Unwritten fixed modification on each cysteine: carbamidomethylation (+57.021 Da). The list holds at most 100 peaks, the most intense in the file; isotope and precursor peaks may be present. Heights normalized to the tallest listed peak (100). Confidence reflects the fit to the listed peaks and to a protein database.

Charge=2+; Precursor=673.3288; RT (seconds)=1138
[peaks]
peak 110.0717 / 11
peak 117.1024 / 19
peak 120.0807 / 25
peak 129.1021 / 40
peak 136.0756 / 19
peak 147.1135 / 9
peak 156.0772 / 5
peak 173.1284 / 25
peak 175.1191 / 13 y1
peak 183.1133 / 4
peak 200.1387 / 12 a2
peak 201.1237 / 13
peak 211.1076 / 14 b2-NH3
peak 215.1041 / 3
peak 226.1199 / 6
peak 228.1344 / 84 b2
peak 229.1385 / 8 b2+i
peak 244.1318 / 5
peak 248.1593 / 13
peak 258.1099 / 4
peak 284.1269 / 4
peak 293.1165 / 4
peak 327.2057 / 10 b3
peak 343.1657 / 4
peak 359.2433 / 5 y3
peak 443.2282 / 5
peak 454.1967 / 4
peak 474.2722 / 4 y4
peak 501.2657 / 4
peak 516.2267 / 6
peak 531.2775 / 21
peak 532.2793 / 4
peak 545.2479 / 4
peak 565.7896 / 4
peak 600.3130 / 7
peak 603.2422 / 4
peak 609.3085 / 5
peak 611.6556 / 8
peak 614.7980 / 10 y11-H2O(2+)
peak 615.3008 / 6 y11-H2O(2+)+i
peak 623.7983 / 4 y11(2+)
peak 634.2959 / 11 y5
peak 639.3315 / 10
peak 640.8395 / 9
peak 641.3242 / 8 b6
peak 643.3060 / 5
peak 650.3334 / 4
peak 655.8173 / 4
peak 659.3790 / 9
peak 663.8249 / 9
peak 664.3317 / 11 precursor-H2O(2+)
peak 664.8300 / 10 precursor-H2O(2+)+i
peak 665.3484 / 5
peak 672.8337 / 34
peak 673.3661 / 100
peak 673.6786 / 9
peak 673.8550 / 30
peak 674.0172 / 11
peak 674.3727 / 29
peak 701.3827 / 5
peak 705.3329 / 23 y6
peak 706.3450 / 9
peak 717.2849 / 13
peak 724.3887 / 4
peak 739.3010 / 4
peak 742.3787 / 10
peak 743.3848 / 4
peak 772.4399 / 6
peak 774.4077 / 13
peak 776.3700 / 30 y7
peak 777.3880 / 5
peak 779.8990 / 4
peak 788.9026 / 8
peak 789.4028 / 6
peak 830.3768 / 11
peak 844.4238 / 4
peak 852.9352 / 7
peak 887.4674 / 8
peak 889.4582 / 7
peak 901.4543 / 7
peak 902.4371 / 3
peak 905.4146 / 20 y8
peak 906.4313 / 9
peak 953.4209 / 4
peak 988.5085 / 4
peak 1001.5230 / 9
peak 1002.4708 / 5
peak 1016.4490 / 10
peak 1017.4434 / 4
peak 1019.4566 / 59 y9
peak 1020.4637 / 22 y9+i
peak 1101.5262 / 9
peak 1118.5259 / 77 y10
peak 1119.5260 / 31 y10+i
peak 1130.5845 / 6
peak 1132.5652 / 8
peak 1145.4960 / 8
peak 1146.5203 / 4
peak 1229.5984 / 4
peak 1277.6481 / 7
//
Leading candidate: VQVNEAACDLAR (high)
Explained intensity: 38% | Backbone bonds with an ion: 10 of 11 | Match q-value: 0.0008 | Precursor neutral mass: 1344.643 Da

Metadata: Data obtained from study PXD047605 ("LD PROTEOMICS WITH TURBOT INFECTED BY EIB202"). Sample: Scophthalmus maximus. Conditions of this sample: material: liver lipid droplets; time: 48 hours post-injection; treatment: PBS injection (control). The digestion used trypsin. Acquisition: HCD on Q Exactive HF.